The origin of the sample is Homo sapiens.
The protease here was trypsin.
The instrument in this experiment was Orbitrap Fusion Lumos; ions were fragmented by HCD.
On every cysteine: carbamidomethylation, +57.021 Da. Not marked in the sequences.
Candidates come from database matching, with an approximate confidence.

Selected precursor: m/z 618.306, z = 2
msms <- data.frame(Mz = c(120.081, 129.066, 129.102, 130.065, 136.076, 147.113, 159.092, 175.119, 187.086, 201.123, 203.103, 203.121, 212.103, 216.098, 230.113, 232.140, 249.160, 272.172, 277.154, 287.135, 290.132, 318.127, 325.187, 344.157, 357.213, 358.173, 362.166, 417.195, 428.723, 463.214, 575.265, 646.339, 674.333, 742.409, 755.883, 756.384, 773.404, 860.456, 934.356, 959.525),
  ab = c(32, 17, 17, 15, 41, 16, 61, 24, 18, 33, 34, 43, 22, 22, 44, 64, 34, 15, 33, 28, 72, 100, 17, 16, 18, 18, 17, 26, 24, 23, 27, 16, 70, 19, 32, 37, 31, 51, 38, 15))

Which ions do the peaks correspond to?
159.092 [Imm-W], 216.098 [y3-H2O+], 287.135 [internal TQG], 290.132 [a2+], 318.127 [b2+], 344.157 [y4-H2O+], 357.213 [internal VTGV], 358.173 [internal TQGA], 362.166 [y4+], 417.195 [b3+], 463.214 [y5+], 575.265 [b5+], 646.339 [a6+], 674.333 [b6+], 773.404 [b7+]

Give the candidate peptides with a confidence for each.
MWVTGVVTQGAS
Certainty: near certain

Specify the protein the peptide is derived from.
Lactadherin (MFGE8, Q08431), residues 136 to 147.

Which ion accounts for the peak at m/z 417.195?
Ion: b3+. m/z: 417.195. Corresponds to the first 3 residues (MWV), charge 1+.

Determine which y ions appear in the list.
y4 and y5.

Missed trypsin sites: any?
None.